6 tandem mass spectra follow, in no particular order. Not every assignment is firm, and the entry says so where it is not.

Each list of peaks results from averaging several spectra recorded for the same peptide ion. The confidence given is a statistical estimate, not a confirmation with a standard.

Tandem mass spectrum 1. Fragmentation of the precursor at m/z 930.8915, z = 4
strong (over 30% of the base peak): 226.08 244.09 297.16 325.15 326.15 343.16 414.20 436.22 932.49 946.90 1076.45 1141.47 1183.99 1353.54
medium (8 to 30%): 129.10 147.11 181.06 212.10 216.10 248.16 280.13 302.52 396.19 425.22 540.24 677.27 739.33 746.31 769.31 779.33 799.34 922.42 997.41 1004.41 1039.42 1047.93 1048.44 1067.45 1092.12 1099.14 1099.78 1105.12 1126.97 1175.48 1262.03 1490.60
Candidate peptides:
1. ENVAP[Oxidation]NNVDN[Deamidated]NGVNTGSDGTMLHPDGSSMNNDGMTK: medium
2. ENVAPNNVDNN[Deamidated]GVNTGSDGTM[Oxidation]LHPDGSSMNNDGMTK: very low
The doubt is over which residue is modified.
Assigned peaks, assuming the first: 129.10 y1-H2O; 147.11 y1; 216.10 a2; 226.08 b2-H2O; 244.09 b2; 248.16 y2; 325.15 b3-H2O; 343.16 b3; 396.19 b4-H2O; 414.20 b4; 436.22 y4; 677.27 y13(2+); 779.33 y7; 946.90 y18(2+); 997.41 y9; 1004.41 y19(2+); 1039.42 y20-NH3(2+); 1047.93 y20(2+); 1048.44 y20(2+) M+1; 1076.45 y21(2+); 1126.97 y22(2+); 1141.47 y11; 1183.99 y23(2+); 1262.03 y25(2+); 1353.54 y13; 1490.60 y14

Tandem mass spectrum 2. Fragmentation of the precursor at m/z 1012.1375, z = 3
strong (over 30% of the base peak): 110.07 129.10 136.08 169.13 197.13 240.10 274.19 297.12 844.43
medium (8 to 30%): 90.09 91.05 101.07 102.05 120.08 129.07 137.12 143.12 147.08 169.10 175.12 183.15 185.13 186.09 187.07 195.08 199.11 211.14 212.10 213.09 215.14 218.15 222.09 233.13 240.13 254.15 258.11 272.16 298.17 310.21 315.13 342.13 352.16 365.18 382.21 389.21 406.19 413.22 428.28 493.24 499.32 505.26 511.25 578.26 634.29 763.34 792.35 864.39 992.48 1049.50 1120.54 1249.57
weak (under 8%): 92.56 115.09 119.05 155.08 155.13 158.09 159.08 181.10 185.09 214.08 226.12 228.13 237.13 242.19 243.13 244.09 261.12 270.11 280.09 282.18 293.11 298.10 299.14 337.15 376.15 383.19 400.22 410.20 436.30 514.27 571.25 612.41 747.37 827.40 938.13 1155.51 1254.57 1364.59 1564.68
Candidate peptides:
1. EQGLTPVLCIGETEAEN[Deamidated]EAGKTEEVC[Carbamidomethyl]AR: high
Modifications: deamidation on N17 and carbamidomethylation on C26
Elemental formula: C124H204N34O50S2
Assigned peaks: 101.07 imm(Q); 102.05 a1; 158.09 y1-NH3; 175.12 y1; 240.10 b2-H2O; 254.15 GLT-H2O internal; 258.11 b2; 272.16 GLT internal; 297.12 b3-H2O; 298.10 b3-NH3; 298.17 TPV internal; 310.21 PVL internal; 315.13 b3; 400.22 QGLT internal; 406.19 y3; 410.20 b4-H2O; 413.22 PVLC internal; 505.26 y4; 511.25 b5-H2O; 634.29 y5; 763.34 y6; 864.39 y7; 992.48 y8; 1049.50 y9; 1120.54 y10; 1155.51 y21(2+); 1249.57 y11; 1364.59 y12; 1564.68 y14

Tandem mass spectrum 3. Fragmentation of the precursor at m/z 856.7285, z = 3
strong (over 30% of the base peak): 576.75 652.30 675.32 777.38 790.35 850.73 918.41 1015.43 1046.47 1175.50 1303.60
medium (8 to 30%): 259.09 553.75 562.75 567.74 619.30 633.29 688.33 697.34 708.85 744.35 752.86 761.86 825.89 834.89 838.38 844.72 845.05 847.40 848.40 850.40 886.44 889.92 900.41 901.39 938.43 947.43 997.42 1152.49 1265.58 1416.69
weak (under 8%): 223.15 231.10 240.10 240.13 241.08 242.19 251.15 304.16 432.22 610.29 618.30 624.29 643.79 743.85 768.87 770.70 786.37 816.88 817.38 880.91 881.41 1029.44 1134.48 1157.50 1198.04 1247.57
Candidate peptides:
1. EELERENN[Deamidated]HLKEQQN[Deamidated]GWQER: fairly high
2. EELEREN[Deamidated]NHLKEQQN[Deamidated]GWQER: very low
The doubt is over which residue is modified.
Modifications: deamidation on N8 and deamidation on N15
Elemental formula: C106H162N34O41
Assigned peaks, assuming the first: 223.15 HL-CO internal; 231.10 a2; 241.08 b2-H2O; 242.19 LK internal; 251.15 HL internal; 259.09 b2; 304.16 y2; 432.22 y3; 567.74 b9-H2O(2+); 576.75 b9(2+); 618.30 y4; 624.29 b10-H2O(2+); 633.29 b10(2+); 643.79 y10-NH3(2+); 652.30 y10(2+); 675.32 y5; 688.33 b11-H2O(2+); 697.34 b11(2+); 708.85 y11(2+); 752.86 b12-H2O(2+); 761.86 b12(2+); 768.87 y12-NH3(2+); 770.70 y18(3+); 777.38 y12(2+); 786.37 b6; 790.35 y6; 816.88 b13-H2O(2+); 817.38 b13-NH3(2+); 825.89 b13(2+); 834.89 y13(2+); 850.73 prec-H2O(3+); 880.91 b14-H2O(2+); 881.41 b14-NH3(2+); 889.92 b14(2+); 900.41 b7; 918.41 y7; 938.43 b15-H2O(2+); 947.43 b15(2+); 997.42 b8-H2O; 1015.43 b8; 1029.44 y8-NH3; 1046.47 y8; 1134.48 b9-H2O; 1152.49 b9; 1157.50 y9-H2O; 1175.50 y9; 1247.57 b10-H2O; 1265.58 b10; 1303.60 y10; 1416.69 y11

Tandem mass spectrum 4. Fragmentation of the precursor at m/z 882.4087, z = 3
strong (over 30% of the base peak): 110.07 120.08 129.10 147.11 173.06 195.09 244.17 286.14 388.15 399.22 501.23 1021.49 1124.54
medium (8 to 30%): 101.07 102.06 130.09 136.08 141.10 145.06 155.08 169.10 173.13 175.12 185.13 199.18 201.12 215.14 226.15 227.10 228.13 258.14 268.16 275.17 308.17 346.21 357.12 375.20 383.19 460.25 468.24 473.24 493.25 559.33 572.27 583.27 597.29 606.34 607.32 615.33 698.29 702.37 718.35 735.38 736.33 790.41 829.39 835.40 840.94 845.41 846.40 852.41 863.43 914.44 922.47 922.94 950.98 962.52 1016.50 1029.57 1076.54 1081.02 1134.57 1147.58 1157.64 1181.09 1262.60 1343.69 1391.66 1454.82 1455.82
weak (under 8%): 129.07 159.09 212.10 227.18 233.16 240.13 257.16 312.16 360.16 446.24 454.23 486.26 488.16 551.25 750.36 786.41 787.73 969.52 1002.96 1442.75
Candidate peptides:
1. E[Glu->pyro-Glu]EFLADNPGIDAEN[Deamidated]ANVQQFNAQK: high
Modifications: cyclisation to pyroglutamate on E1 and deamidation on N14
Elemental formula: C114H169N31O42
Assigned peaks: 101.07 imm(Q); 102.06 imm(E); 120.08 imm(F); 129.10 y1-H2O; 130.09 y1-NH3; 147.11 y1; 257.16 y2-H2O; 258.14 y2-NH3; 268.16 PGI internal; 275.17 y2; 286.14 GID internal; 346.21 y3; 360.16 a3; 383.19 PGID internal; 388.15 b3; 454.23 PGIDA internal; 460.25 y4; 473.24 y8-NH3(2+); 501.23 b4; 572.27 b5; 583.27 PGIDAE internal; 607.32 y5; 718.35 y6-NH3; 735.38 y6; 846.40 y7-NH3; 863.43 y7; 914.44 y17-NH3(2+); 922.94 y17(2+); 962.52 y8; 1076.54 y9; 1147.58 y10; 1262.60 y11; 1391.66 y12

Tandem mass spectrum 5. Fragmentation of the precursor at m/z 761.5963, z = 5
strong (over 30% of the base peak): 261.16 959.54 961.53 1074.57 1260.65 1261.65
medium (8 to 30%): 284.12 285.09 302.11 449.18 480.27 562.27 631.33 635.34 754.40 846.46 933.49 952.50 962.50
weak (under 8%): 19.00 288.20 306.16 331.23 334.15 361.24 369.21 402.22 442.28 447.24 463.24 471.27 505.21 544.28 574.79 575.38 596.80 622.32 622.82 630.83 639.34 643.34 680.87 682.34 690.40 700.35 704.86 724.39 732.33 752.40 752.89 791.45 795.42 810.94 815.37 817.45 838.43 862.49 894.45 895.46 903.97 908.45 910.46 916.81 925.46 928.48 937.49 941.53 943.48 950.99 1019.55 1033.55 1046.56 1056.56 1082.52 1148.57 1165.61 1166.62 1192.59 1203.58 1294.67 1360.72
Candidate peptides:
1. ELEKLENSLGGIKDM[Oxidation]GGLPDALFVIDADHEHIAIK: fairly high
Modifications: oxidation on M15
Elemental formula: C168H271N43O55S
Assigned peaks: 284.12 PDA internal; 331.23 y3; 463.24 b8-H2O(2+); 471.27 b13(3+); 544.28 PDALF internal; 574.79 y10(2+); 622.82 y11-NH3(2+); 631.33 y11(2+); 635.34 y17(3+); 643.34 PDALFV internal; 680.87 y12(2+); 724.39 b6-H2O; 754.40 y13(2+); 810.94 y14(2+); 838.43 b7-H2O; 846.46 y15(2+); 894.45 b17(2+); 895.46 y16-NH3(2+); 903.97 y16(2+); 916.81 y26(3+); 925.46 b8-H2O; 943.48 b8; 950.99 b18(2+); 952.50 y17(2+); 1033.55 y9; 1056.56 b9; 1148.57 y10; 1261.65 y11; 1360.72 y12

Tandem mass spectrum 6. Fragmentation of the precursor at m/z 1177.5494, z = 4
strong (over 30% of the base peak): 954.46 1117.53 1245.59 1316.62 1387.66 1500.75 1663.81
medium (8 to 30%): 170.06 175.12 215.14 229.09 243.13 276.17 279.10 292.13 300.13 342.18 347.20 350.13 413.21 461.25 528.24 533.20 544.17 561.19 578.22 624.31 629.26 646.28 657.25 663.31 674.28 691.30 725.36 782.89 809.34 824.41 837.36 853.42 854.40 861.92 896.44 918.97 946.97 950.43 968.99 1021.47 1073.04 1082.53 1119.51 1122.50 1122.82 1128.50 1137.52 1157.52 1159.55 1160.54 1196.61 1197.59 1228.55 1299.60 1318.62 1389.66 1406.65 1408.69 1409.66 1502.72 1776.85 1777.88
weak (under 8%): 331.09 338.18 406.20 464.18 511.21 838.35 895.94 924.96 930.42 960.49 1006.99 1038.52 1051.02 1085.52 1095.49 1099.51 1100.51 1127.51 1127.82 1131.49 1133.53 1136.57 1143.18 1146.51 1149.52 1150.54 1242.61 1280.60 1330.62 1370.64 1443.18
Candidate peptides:
1. DQN[Deamidated]SPLYIGN[Deamidated]GDRAETYTGGLKYDAN[Deamidated]NIYLAAQYTQTYNATR: very low
2. DQNSPLYIGN[Deamidated]GDRAETYTGGLKYDAN[Deamidated]N[Deamidated]IYLAAQYTQTYNATR: very low
3. DQN[Deamidated]SPLYIGN[Deamidated]GDRAETYTGGLKYDANN[Deamidated]IYLAAQYTQTYNATR: very low
4. DQN[Deamidated]SPLYIGNGDRAETYTGGLKYDAN[Deamidated]N[Deamidated]IYLAAQYTQTYNATR: very low
The doubt is over which residue is modified.
Assigned peaks, assuming the first: 175.12 y1; 276.17 y2; 279.10 YD internal; 292.13 QY internal; 347.20 y3; 350.13 YDA internal; 461.25 y4; 624.31 y5; 725.36 y6; 853.42 y7; 954.46 y8; 1099.51 y9-H2O; 1100.51 y9-NH3; 1117.53 y9; 1228.55 y10-NH3; 1245.59 y10; 1299.60 y11-NH3; 1316.62 y11; 1370.64 y12-NH3; 1387.66 y12; 1500.75 y13; 1663.81 y14

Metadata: This one is from Escherichia coli. Fragmentation was carried out by HCD.